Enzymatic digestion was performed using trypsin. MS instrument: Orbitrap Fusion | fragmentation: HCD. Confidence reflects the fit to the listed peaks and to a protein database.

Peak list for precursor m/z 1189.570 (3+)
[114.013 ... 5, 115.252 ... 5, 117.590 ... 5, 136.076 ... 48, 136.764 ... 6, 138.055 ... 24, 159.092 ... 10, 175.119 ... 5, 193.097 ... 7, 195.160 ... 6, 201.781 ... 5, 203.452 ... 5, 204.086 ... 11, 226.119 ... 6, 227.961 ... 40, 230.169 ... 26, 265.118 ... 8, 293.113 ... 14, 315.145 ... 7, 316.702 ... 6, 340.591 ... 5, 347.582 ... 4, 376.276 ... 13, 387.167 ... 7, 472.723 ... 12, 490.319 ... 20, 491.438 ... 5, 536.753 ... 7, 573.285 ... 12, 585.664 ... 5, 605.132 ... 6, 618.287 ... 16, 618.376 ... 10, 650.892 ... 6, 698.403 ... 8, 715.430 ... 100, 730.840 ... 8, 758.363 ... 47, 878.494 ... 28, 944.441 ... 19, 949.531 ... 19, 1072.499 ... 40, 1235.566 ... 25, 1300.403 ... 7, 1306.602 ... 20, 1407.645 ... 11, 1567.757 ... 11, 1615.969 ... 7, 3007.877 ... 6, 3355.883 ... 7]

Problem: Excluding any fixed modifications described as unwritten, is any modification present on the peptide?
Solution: Yes, it carries a TMT 6/10/11-plex tag on the N-terminus and a TMT 6/10/11-plex tag on K26.

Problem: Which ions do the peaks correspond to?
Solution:
mz,ion
715.430,y4
136.076,imm. Y
758.363,b5
1072.499,b7
878.494,y5
230.169,cleaved tag
1235.566,b8
490.319,y2
1306.602,b9
944.441,b6
949.531,y6
293.113,internal-YE
376.276,y1
573.285,b3
1407.645,b10
1567.757,y10
159.092,imm. W
618.376,y3
265.118,internal-YT
698.403,y4-17
315.145,internal-QW
226.119,internal-PQ

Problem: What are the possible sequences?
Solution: (+229.16)-NNDGQWQYATAGYTTVYEYYAYPQNK(+229.16) 99%